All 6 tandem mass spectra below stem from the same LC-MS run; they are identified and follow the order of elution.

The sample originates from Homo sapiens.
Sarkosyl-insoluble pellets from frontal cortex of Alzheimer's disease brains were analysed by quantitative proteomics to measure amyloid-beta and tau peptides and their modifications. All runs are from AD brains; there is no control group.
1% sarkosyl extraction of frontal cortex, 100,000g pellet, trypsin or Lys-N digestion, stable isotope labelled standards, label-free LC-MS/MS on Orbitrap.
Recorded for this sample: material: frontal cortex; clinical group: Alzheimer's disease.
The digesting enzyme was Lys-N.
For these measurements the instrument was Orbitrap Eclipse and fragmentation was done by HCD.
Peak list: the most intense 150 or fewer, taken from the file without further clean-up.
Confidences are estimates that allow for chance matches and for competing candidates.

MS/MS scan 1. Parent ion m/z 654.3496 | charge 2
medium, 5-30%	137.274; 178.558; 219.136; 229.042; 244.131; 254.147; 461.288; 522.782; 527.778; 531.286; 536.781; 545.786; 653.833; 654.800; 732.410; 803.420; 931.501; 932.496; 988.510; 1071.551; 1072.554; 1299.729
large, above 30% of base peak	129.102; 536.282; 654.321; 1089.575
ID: KGFKGVDAQGTLS (confidence 90%)
Formula: C57H94N16O19
Bond coverage: 5 of 12
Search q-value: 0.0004
From protein: Myelin basic protein (MBP, P02686)
Position in protein: 273-285
Assigned peaks:
b11-H2O²⁺ 536.282
b11 1089.575
b11-H2O²⁺ M+1 536.781
b9 931.501
b10 988.510
y2 219.136
b7 732.410
b4 461.288
b11-H2O 1071.551
b9 M+1 932.496
b11-H2O M+1 1072.554

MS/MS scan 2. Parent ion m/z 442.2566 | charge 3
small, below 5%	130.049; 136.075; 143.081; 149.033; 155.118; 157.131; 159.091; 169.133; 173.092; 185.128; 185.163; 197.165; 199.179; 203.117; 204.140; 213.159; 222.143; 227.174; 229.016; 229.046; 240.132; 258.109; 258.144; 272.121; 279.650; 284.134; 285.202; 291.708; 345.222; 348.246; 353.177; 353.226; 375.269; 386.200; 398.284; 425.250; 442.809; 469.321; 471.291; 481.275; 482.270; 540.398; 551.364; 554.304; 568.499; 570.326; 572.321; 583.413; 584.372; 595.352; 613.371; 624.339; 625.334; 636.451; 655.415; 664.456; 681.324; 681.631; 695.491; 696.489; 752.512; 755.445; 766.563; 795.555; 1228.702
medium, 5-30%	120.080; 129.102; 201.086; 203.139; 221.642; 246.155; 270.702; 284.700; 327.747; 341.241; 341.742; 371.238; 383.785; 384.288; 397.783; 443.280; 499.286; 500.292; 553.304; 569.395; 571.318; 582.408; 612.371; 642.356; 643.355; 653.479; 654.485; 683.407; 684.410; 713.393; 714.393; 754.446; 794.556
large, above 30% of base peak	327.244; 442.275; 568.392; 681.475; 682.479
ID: KEQLLAAEPVRA (confidence 99%)
Formula: C58H101N17O18
Bond coverage: 9 of 11
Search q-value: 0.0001
From protein: UBX domain-containing protein 6 (UBXN6, Q9BZV1)
Position in protein: 257-268
Assigned peaks:
b4 499.286
y6 642.356
b6 683.407
y7 713.393
b5 612.371
y5 571.318
y4²⁺ 221.642
b7 754.446
y5-H2O 553.304
b4 M+1 500.292
b6 M+1 684.410
y6 M+1 643.355
y2 246.155
y7 M+1 714.393
y3 345.222
b7 M+1 755.445
b3 386.200
y4-NH3 425.250
y5 M+1 572.321
b5 M+1 613.371
b2-H2O 240.132
y6-H2O 624.339
a5 584.372
int. EPVR 482.270
b4-H2O 481.275
a4 471.291
a6 655.415
y4²⁺ M+1 222.143
int. PVR 353.226
int. AAE 272.121
b2 258.144
y5-H2O M+1 554.304
Probable second peptide in the scan: KRALVILA (2+, m/z 442.31): y2 203.139, b2 285.202, b4 469.321, b5 568.392, b6 681.475, b7 794.556

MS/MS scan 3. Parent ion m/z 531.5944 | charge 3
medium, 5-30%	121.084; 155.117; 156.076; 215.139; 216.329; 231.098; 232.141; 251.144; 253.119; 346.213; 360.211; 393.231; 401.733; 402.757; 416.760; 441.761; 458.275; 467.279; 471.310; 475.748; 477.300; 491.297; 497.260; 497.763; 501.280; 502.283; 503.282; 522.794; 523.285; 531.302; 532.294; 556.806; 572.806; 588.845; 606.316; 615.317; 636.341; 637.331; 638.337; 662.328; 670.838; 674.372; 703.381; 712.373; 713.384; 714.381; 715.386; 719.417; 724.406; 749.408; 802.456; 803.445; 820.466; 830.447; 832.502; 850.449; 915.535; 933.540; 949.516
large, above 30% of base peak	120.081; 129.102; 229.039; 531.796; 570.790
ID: KKHPDSSVNFAEFS (confidence 90%)
Formula: C71H105N19O23
Bond coverage: 5 of 13
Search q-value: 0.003
From protein: High mobility group protein B2 (HMGB2, P26583)
Position in protein: 29-42
Assigned peaks:
immonium F 120.081
b2²⁺ 129.102
b10²⁺ 570.790
b9²⁺ 497.260
b12²⁺ 670.838
b11²⁺ 606.316
b12-NH3²⁺ 662.328
immonium F M+1 121.084
y2 253.119
b9²⁺ M+1 497.763

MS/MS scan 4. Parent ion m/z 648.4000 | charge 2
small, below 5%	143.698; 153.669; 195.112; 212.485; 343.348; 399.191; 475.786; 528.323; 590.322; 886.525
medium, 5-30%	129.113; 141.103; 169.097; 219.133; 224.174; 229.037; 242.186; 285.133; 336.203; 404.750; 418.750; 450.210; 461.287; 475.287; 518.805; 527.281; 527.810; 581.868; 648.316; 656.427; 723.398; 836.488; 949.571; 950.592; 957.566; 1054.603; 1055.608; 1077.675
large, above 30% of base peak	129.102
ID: KLPATEKPVLLS (confidence 90%)
Formula: C60H106N14O17
Bond coverage: 5 of 11
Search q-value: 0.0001
From protein: Hypoxia up-regulated protein 1 (HYOU1, Q9Y4L1)
Position in protein: 877-888
Assigned peaks:
y10 1054.603
y10²⁺ 527.810
int. PATEK 527.281
b2 242.186
y10 M+1 1055.608
y2 219.133
y9 957.566
b10 1077.675
b2-H2O 224.174
y6 656.427
y10-H2O²⁺ 518.805
y8 886.525

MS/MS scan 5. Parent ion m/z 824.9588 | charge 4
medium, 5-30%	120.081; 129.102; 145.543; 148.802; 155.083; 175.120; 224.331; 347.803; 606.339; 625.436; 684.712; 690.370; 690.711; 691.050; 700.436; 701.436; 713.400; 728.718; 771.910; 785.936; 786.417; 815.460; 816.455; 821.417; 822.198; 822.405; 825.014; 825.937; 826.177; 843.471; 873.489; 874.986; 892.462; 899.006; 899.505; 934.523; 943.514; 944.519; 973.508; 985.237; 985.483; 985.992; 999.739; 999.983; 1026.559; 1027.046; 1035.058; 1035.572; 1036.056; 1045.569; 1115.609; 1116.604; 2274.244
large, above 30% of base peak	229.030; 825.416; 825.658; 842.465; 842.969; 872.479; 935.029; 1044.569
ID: KKAAIISAEGDSKAAELIANSLATAGDGLIELR (confidence 90%)
Formula: C142H246N40O49
Bond coverage: 14 of 32
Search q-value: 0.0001
From protein: Prohibitin 1 (PHB1, P35232)
Position in protein: 207-239
Assigned peaks:
y8 872.479
b17²⁺ 842.465
y10 1044.569
b19²⁺ M+1 935.029
b17²⁺ M+1 842.969
y11 1115.609
b2²⁺ 129.102
y8 M+1 873.489
b21³⁺ 690.370
y9 943.514
b18²⁺ M+1 899.505
b18²⁺ 899.006
y10 M+1 1045.569
b19²⁺ 934.523
y11 M+1 1116.604
y6 700.436
y10-H2O 1026.559
b21²⁺ 1035.058
b17²⁺ M+2 843.471
y9 M+1 944.519
b6 625.436
y7 815.460
b16²⁺ 785.936
y12-NH3²⁺ 606.339
y6 M+1 701.436
y1 175.120

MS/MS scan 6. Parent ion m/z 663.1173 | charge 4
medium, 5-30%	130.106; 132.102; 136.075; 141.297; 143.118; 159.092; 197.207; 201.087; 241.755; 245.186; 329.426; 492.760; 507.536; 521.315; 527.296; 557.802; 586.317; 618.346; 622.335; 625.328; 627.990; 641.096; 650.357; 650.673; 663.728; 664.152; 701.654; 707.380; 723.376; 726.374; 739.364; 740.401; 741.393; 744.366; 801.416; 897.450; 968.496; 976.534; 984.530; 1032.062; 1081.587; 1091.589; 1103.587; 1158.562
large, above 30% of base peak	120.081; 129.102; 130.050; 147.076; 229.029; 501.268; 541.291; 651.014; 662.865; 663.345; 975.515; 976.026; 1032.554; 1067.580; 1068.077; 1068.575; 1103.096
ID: KSKDDQVTVIGAGVTLHEALAAAELL (confidence 90%)
Formula: C116H197N31O39
Bond coverage: 11 of 25
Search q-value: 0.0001
From protein: Transketolase (TKT, P29401)
Position in protein: 497-522
Assigned peaks:
b21²⁺ 1067.580
b19²⁺ 975.515
b19³⁺ M+1 651.014
b22²⁺ 1103.096
b20²⁺ M+1 1032.554
b9²⁺ 501.268
b21²⁺ M+1 1068.077
b21²⁺ M+2 1068.575
y2 245.186
b19³⁺ 650.673
b20²⁺ 1032.062
y1 132.102
b15-H2O²⁺ 741.393
b7 801.416
b10²⁺ 557.802
b11²⁺ 586.317
b13²⁺ 650.357
b9-NH3²⁺ 492.760